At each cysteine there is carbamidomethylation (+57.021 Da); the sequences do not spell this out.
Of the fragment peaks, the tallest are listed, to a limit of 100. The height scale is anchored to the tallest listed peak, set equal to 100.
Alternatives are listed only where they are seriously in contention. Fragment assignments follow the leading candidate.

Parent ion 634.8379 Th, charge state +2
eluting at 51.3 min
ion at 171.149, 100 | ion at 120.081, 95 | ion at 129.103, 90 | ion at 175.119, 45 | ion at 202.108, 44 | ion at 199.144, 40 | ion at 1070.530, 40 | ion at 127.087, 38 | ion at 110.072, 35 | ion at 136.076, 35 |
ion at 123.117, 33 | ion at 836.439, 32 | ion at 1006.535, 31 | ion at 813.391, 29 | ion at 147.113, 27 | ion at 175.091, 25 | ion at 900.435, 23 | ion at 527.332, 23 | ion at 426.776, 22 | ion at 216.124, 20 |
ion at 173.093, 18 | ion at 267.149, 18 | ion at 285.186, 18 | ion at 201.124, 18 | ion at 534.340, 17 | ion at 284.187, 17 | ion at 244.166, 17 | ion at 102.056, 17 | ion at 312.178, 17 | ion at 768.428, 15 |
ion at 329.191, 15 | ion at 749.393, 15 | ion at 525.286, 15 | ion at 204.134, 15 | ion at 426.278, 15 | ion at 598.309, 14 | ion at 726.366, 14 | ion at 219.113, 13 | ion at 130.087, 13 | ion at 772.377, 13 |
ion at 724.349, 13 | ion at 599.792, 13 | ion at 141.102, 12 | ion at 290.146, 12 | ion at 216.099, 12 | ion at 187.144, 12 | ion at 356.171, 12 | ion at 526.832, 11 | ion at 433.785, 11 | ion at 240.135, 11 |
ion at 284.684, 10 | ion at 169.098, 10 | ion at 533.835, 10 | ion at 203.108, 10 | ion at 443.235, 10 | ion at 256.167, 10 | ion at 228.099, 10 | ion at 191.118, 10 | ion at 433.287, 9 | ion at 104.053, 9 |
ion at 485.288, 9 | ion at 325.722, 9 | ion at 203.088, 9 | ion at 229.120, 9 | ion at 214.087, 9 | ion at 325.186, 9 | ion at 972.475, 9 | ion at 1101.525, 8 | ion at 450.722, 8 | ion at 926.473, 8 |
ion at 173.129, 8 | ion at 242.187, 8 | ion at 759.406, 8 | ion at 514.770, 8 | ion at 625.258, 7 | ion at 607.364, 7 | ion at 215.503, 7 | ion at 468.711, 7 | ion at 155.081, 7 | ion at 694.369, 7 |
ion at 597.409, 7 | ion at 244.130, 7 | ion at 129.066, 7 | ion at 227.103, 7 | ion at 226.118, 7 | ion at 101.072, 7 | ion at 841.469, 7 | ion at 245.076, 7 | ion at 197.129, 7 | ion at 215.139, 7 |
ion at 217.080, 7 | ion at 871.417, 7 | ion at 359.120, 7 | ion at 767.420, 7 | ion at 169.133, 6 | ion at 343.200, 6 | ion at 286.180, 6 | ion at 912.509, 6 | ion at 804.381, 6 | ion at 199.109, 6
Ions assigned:
m/z 101.072: immonium Q
m/z 104.053: immonium M
m/z 136.076: immonium Y
m/z 171.149: a(2)
m/z 175.119: y(1)
m/z 199.144: b(2)
m/z 226.118: internal-VGS-H2O
m/z 244.130: internal-VGS
m/z 256.167: b(3)
m/z 325.186: b(4)-H2O
m/z 343.200: b(4)
m/z 598.309: y(4)
m/z 726.366: y(5)
m/z 749.393: y(6)-CH4SO
m/z 813.391: y(6)
m/z 926.473: y(7)
m/z 1006.535: y(9)-CH4SO
m/z 1070.530: y(9)
Interpretation: VVGSLSQYM[Oxidation]IR
Match confidence: 99%
Mods: oxidation on M9
Molecular formula: C55H93N15O17S
Cleavages seen: 7 of 10
Taxon: Ectocarpus siliculosus
Measured neutral mass: 1267.661 Da
Order not fixed by the main ion series: Y8-I10

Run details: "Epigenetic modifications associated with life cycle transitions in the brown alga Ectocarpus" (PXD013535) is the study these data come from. The sample was taken from Ectocarpus siliculosus. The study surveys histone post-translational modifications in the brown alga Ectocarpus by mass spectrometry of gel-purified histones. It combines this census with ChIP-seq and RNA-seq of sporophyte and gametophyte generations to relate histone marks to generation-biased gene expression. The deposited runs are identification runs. The sample: strain: Ec32; material: histones from isolated nuclei; extract: acid-extracted histones, SDS-PAGE gel band, protease digest. Protease for the digest: trypsin. For these measurements the instrument was Q Exactive HF-X and fragmentation was done by HCD.